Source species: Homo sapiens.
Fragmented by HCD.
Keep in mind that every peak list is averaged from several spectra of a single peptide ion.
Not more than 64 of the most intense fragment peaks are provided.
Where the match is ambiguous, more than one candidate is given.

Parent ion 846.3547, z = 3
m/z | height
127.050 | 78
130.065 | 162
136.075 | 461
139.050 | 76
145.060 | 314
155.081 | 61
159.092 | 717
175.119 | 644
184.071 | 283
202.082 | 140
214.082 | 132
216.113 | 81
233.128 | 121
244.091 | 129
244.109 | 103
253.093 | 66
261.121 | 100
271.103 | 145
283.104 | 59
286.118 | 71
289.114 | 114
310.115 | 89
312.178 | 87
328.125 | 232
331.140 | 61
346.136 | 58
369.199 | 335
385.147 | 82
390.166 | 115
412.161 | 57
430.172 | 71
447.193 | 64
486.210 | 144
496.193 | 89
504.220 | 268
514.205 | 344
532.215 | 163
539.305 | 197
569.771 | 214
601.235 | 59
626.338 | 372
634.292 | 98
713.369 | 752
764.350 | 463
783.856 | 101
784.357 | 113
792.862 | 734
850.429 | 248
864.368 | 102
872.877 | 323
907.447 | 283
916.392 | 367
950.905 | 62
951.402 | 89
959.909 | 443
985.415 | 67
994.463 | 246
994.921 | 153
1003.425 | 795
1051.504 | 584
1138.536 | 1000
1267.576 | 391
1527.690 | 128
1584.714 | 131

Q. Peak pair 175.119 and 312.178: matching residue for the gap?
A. The distance between the peaks is 137.059, which fits the residue mass of histidine (H), 137.059.

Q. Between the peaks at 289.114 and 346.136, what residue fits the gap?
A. The residue mass of glycine (G) is 57.021, which matches the gap of 57.022.

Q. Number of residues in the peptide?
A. It has 26 residues.

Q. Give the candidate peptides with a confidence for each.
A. GSGSGWSSSC(cam)GPYESGSGHSSGLGHR (0.99)

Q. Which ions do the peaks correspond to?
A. y1 175.119, y2 312.178, y3 369.199, y5 539.305, y6 626.338, y7 713.369, y8 850.429, y9 907.447, y11 1051.504, y12 1138.536, y12(2+) 569.771, y13 1267.576, y13(2+) 634.292, y15 1527.690, y15(2+) 764.350, y16 1584.714, y16(2+) 792.862, y17(2+) 872.877, y18(2+) 916.392, y19(2+) 959.909, y20(2+) 1003.425, b2 145.060, b3 202.082, b4 289.114, b5 346.136, b6 532.215, y16-H2O(2+) 783.856, y17-NH3(2+) 864.368, y19-H2O(2+) 950.905, y19-NH3(2+) 951.402, b2-H2O 127.050, b3-H2O 184.071, b4-H2O 271.103, b5-H2O 328.125, b6-H2O 514.205, b7-H2O 601.235, a4 261.121, a6 504.220, int. GP 155.081, int. GW-CO 216.113, int. GW 244.109, int. SGW 331.140, int. PYE 390.166, int. GPYE 447.193, Y immonium 136.075, W immonium 159.092, y16-H2O(2+)+i 784.357

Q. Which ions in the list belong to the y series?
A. y1, y2, y3, y5, y6, y7, y8, y9, y11, y12, y13, y15, y16, y17, y18, y19 and y20.